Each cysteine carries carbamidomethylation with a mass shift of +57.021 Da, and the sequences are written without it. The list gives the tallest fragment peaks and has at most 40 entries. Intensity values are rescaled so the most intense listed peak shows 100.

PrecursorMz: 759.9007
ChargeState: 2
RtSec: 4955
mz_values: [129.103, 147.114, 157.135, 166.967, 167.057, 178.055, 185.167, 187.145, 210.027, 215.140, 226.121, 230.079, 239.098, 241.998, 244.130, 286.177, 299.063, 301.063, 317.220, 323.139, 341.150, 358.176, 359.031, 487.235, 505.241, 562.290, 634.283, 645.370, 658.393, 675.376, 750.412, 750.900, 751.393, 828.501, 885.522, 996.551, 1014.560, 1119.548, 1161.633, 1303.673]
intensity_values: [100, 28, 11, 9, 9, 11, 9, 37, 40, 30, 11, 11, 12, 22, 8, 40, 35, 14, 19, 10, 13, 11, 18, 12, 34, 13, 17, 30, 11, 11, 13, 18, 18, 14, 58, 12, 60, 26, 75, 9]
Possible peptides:
#1 NDKFEGGINNLGLK 99%
Formula: C66H107N19O22; Error: +2.0 ppm; Order not fixed by the main ion series: N1-D2, G7-I8, N9-L11, G12-L13
Fragment matches:
y1-H2O: 129.103
y1: 147.114
b2: 230.079
int(DK): 244.130
y3: 317.220
b3-NH3: 341.150
b3: 358.176
b4-H2O: 487.235
b4: 505.241
b5: 634.283
y12++: 645.370
y6: 658.393
p-H2O++: 750.900
p-NH3++: 751.393
y8: 828.501
y9: 885.522
y10-H2O: 996.551
y10: 1014.560
y11: 1161.633

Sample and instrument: Peptides were produced with trypsin as the protease. Data acquired on Q Exactive.